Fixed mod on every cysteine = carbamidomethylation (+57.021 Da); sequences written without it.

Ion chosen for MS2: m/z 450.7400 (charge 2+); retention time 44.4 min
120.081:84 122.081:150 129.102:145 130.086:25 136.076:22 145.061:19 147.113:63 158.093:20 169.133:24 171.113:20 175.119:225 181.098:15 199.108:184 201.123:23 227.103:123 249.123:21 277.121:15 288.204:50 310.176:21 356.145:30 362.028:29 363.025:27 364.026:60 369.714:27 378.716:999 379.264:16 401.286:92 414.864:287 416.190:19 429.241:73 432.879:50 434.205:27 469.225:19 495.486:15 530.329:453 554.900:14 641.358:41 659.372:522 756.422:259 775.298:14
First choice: (+43.01)-TPEELLR (confidence 90%)
Mods: carbamylation on the N-terminus
Formula: C38H65N11O14
Matched intensity: 70%
Bonds covered: 6 of 6
Source protein: Charged multivesicular body protein 2a (CHMP2A, O43633)
Neutral mass: 899.465 Da
Residues whose order the peaks leave open: none
Annotation:
m/z 145.06: b1
m/z 158.09: y1-NH3
m/z 175.12: y1
m/z 199.11: internal-PE-CO
m/z 227.10: internal-PE
m/z 288.20: y2
m/z 356.15: internal-PEE
m/z 369.71: y6-H2O^2
m/z 378.72: y6^2
m/z 401.29: y3
m/z 530.33: y4
m/z 641.36: y5-H2O
m/z 659.37: y5
m/z 756.42: y6

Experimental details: Sample origin: Homo sapiens. Enzymatic digestion was performed using trypsin. The method of fragmentation was HCD.